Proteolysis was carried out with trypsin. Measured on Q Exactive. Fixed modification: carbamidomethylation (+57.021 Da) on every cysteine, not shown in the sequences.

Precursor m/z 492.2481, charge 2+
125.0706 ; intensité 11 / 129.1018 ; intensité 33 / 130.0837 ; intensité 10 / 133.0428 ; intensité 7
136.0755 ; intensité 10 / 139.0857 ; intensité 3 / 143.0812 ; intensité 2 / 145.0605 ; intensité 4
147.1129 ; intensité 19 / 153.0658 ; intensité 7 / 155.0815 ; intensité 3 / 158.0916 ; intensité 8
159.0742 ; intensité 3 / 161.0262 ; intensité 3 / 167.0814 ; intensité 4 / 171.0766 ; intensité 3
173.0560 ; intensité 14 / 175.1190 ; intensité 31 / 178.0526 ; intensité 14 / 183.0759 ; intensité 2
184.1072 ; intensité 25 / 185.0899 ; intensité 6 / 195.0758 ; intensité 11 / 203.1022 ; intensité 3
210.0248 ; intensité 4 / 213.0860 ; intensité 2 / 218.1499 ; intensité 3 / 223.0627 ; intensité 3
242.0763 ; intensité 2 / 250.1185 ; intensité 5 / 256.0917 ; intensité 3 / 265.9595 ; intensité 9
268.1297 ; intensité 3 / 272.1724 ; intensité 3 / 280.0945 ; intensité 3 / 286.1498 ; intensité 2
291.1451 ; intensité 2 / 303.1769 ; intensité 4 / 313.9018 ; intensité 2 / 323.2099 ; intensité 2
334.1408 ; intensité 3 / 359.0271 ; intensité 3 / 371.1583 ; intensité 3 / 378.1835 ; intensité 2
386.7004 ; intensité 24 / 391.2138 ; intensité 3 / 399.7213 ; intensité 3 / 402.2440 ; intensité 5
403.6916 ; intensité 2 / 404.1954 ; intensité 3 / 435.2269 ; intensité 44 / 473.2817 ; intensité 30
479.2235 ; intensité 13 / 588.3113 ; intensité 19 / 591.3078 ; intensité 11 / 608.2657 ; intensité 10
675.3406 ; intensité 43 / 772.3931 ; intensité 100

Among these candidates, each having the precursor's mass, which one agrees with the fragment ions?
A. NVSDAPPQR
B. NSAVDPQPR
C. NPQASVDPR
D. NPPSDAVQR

Answer: D (NPPSDAVQR). Count the b and y ions that match: 3 for A, 3 for B, 5 for C and 9 for D.

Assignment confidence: firm, 99%
Assigned peaks:
772.39,y7
435.23,y8²⁺
675.34,y6
175.12,y1
473.28,y4
184.11,a2
386.70,y7²⁺
588.31,y5
195.08,b2-NH3
158.09,y1-NH3
185.09,internal PS
402.24,y3
167.08,internal PS-H2O
303.18,y2
371.16,internal PSDA
286.15,y2-NH3
291.15,b3-H2O